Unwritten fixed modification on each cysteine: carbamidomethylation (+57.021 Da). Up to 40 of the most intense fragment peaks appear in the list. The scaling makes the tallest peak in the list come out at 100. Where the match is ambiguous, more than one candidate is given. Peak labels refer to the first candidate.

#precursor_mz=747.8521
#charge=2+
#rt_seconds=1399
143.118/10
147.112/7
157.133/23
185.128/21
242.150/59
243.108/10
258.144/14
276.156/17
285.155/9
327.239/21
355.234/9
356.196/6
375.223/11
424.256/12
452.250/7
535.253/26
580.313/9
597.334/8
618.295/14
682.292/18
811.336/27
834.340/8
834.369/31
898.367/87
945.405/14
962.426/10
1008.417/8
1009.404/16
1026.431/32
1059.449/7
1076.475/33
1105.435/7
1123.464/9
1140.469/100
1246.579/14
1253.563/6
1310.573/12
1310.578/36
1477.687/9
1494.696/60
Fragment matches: 1140.469 (y(9)), 898.367 (y(7)), 1494.696 (p), 242.150 (b(3)), 1076.475 (y(9)-CH4SO), 1026.431 (y(8)), 834.369 (y(7)-CH4SO), 811.336 (y(6)), 535.253 (y(4)), 157.133 (a(2)), 327.239 (a(4)), 185.128 (b(2)), 682.292 (y(5)), 276.156 (y(2)), 1009.404 (y(8)-NH3), 258.144 (y(2)-H2O), 618.295 (y(5)-CH4SO), 1246.579 (y(11)-CH4SO), 1310.573 (y(11)), 375.223 (y(3)), 243.108 (internal NQ), 962.426 (y(8)-CH4SO), 355.234 (b(4)), 285.155 (internal GLN), 580.313 (b(6)-NH3), 1008.417 (y(8)-H2O), 597.334 (b(6)), 147.112 (y(1)), 452.250 (b(5)-NH3), 1253.563 (y(10))
Possible peptides:
- ALGLNQSEM(+15.99)CVEK (99%)
Monoisotopic mass: 1493.6854 Da | Explained intensity: 86% | Bonds covered: 11 of 12

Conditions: The biological material was derived from Schistosoma haematobium. Protease: trypsin. The mass spectrometer was TripleTOF 5600.